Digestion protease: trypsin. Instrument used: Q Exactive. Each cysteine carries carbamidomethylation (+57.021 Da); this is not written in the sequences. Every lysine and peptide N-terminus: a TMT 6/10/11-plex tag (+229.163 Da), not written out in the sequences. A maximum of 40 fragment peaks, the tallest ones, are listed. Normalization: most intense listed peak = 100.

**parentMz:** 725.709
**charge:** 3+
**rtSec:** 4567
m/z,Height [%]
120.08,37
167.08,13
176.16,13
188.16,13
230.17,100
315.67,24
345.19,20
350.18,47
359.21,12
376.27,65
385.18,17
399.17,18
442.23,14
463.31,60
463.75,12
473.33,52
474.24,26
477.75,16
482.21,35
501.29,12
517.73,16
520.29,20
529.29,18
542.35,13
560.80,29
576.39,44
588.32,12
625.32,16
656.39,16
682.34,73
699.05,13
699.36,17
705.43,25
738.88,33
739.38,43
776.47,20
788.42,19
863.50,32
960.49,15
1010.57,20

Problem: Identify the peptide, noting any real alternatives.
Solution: {"EDRS(ph)PSAIFSAELSK": 0.99}

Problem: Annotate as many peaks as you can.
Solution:
* 120.08 = imm F
* 230.17 = tag ion
* 315.67 = b3²⁺
* 350.18 = b4-H3PO4²⁺
* 359.21 = b1
* 376.27 = y1
* 399.17 = b4²⁺
* 442.23 = b6-H3PO4²⁺
* 463.31 = y2
* 474.24 = b2
* 477.75 = b7-H3PO4²⁺
* 482.21 = b6-H2O²⁺
* 517.73 = b7-H2O²⁺
* 576.39 = y3
* 699.36 = b4-H3PO4
* 705.43 = y4
* 776.47 = y5
* 863.50 = y6
* 1010.57 = y7

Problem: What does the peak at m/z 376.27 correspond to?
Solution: m/z 376.27 represents y1, namely the last residue (K), charge 1+.

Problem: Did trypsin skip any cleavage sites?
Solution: Yes: after R3 (1 in all).

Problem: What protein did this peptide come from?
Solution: Reticulon-4 (RTN4, Q9NQC3), residues 988 to 1002.

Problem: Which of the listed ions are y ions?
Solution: y1, y2, y3, y4, y5, y6 and y7.